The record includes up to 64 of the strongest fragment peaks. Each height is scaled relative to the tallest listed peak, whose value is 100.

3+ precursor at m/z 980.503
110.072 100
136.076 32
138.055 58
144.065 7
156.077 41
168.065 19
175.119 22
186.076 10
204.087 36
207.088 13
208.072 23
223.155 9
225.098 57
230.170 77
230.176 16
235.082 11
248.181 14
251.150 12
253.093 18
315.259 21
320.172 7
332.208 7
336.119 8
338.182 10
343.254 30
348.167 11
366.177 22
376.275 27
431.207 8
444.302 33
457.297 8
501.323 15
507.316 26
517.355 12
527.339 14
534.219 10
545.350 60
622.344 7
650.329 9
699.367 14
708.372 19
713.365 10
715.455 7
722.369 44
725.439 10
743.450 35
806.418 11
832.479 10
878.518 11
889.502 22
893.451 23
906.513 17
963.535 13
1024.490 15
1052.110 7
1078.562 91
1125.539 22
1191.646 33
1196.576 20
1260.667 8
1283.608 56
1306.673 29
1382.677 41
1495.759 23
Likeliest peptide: none found
Precursor neutral mass: 2938.487 Da

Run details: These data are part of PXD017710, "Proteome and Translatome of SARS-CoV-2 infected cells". Species sampled: Homo sapiens. Sample details: run type: fraction series; material: cells; fraction: 6. Digestion: trypsin. The spectra come from Q Exactive HF, and fragmentation was by HCD.